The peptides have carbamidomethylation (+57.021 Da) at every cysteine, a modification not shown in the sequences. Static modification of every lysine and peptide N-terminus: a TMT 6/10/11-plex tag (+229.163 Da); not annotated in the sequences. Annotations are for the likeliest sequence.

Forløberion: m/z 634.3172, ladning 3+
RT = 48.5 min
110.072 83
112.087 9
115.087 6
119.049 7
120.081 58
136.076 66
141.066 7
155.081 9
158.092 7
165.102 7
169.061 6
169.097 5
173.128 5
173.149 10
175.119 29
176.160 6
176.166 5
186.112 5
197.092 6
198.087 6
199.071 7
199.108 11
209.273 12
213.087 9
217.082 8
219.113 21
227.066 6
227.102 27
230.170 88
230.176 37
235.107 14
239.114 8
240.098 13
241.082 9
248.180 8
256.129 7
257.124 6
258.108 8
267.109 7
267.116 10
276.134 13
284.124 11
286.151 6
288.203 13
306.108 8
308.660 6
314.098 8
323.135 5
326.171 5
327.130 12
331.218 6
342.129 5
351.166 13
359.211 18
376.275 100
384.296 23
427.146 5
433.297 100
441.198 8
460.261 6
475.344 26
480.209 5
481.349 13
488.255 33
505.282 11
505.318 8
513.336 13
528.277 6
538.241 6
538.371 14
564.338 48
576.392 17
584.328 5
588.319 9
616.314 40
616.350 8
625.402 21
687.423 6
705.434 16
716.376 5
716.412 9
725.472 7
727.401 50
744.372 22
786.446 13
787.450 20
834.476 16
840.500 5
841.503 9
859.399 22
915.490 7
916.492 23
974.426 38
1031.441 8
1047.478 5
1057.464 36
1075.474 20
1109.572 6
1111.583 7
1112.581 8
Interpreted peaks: 376.275 y1, 433.297 y2, 564.338 y3, 727.401 y4, 359.211 b1, 488.255 b2, 616.314 b3, 744.372 b4, 859.399 b5, 974.426 b6, 1075.474 b7, 1057.464 b7-18, 331.218 a1, 460.261 a2, 588.319 a3, 716.376 a4, 1047.478 a7, 136.076 imm Y, 230.170 tag ion
Rank 1: EEQQDDTVYMGK [99%]
Modified residues: only the fixed ones
Monoisotopic mass: 1899.9290 Da
Mass error: +0.4 ppm
Intensity explained: 43%
Cleavages seen: 11 of 11
Species: Homo sapiens

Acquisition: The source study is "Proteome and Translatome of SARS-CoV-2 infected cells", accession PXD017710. Sampled organism(s): Homo sapiens. Conditions of this sample: run type: fraction series; material: cells; fraction: 1. The peptides result from digestion with trypsin. MS/MS on Q Exactive HF, fragmentation by HCD.